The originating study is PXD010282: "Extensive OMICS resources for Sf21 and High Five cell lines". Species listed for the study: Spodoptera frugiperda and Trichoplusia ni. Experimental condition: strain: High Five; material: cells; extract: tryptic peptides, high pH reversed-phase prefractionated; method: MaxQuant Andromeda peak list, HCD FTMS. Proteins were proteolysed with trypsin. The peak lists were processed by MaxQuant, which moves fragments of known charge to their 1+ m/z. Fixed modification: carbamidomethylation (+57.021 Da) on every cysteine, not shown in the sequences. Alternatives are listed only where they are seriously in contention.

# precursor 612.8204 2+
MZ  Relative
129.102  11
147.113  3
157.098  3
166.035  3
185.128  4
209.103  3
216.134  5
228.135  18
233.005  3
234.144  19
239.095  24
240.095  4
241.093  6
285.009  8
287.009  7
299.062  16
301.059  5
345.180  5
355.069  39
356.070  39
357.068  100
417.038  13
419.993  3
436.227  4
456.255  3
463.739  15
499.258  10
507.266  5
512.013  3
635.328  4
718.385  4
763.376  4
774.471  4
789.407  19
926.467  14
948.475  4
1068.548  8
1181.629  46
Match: [Carbamyl]-LAAHAQQVESK 85%
Modified residues: carbamylation on the N-terminus; Molecular formula: C51H85N17O18; Precursor mass error: +0.3 ppm; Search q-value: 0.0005; Source protein: Ribosome-binding protein 1-like isoform X1 (LOC113504836, A0A7E5WSG9); Residues: 579-589; Measured neutral mass: 1223.626 Da; Residues the ladder does not order: V8-E9
Fragment assignments: y1 (147.113), y2 (234.144), y6 (718.385), y7 (789.407), y8 (926.467), y8++ (463.739), y9++ (499.258), y10 (1068.548), b1 (157.098), b2 (228.135), b4 (436.227), b5 (507.266), b6 (635.328), b7 (763.376), y2-H2O (216.134), y3-H2O (345.180), a1 (129.102)